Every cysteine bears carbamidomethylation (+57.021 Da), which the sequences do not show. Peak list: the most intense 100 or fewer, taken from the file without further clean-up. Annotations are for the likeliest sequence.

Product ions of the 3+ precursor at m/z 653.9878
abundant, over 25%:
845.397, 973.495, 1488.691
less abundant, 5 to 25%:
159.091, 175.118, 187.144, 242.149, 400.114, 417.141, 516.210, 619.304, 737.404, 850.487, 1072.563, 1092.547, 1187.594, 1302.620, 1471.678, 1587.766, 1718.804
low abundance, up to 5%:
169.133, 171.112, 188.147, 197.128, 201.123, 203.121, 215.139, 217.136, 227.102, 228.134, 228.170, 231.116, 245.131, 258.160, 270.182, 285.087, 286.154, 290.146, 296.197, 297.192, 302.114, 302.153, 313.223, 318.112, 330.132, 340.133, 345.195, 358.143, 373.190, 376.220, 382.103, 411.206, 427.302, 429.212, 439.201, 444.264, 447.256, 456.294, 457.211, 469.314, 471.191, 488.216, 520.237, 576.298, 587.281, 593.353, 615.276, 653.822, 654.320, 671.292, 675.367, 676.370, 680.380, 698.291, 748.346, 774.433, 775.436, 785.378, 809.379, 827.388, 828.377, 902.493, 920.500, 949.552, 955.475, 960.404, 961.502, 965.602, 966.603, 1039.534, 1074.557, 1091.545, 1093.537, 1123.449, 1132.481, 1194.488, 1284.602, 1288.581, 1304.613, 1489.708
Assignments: 175.118 y1 +R; 290.146 y2 +D; 520.237 y4 +TE; 619.304 y5 +V; 748.346 y6 +E; 845.397 y7 +P; 973.495 y8 +K; 1072.563 y9 +V; 1187.594 y10 +D; 1302.620 y11 +D; 1488.691 y12 +W; 1587.766 y13 +V; 1718.804 y14 +M; 242.149 b3 +AGL; 373.190 b4 +M; 827.388 y7-H2O; 828.377 y7-NH3; 955.475 y8-H2O; 1284.602 y11-H2O; 1471.678 y12-NH3; 785.378 y13-H2O^2; 345.195 a4; 171.112 int. GL; 201.123 int. VT; 203.121 int. MV-CO; 217.136 int. LM-CO; 227.102 int. PE; 228.170 int. VK; 231.116 int. MV; 245.131 int. LM; 258.160 int. VW-CO; 286.154 int. VW; 302.114 int. WD; 302.153 int. GLM; 330.132 int. DDV; 417.141 int. WDD; 516.210 int. VWDD; 671.292 int. PEVTED; 159.091 imm. W
Best hit: AGLMVWDDVKPEVTEDR
Certainty: 99%
Mods: none
Error: +0.4 ppm
Intensity explained: 67%
Neutral mass: 1958.942 Da
Stretches of unproven order: A1-L3, T14-E15
Looks chimeric with: TLMDAVVEATQK/2 at m/z 653.34, with 215.139 b2; 376.220 y3; 447.256 y4; 576.298 y5; 675.367 y6; 774.433 y7; 1091.545 y10

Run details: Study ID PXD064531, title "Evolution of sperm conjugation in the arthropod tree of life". Sample details: organism: Cuerna striata; material: spermatostyles (pooled from several males); extract: SDS-PAGE gel slice, in-gel tryptic digest; fraction: gel slice 2. Enzyme: trypsin. Acquisition was done on Orbitrap Fusion Lumos.